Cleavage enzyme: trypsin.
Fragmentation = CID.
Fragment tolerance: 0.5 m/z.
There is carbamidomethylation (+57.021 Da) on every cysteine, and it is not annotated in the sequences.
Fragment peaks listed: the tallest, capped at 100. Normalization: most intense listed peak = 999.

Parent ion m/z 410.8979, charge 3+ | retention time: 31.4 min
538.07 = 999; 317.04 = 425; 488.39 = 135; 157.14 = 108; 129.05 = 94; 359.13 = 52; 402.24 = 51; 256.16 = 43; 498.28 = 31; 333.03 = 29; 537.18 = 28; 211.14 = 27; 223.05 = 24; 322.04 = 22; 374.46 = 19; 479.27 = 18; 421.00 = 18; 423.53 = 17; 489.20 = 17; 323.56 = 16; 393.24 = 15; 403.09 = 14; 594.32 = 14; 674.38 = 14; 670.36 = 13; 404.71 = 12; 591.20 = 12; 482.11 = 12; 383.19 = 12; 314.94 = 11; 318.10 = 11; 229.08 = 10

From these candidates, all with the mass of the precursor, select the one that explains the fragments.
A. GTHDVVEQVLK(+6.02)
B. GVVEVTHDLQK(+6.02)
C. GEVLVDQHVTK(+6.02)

Option B. In terms of matched b and y ions, the counts are 1 for A, 7 for B and 2 for C.

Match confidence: almost certain
Labelled peaks: y9++ 538.07, y8++ 488.39, b2+ 157.14, a2+ 129.05, y9+++ 359.13, b3+ 256.16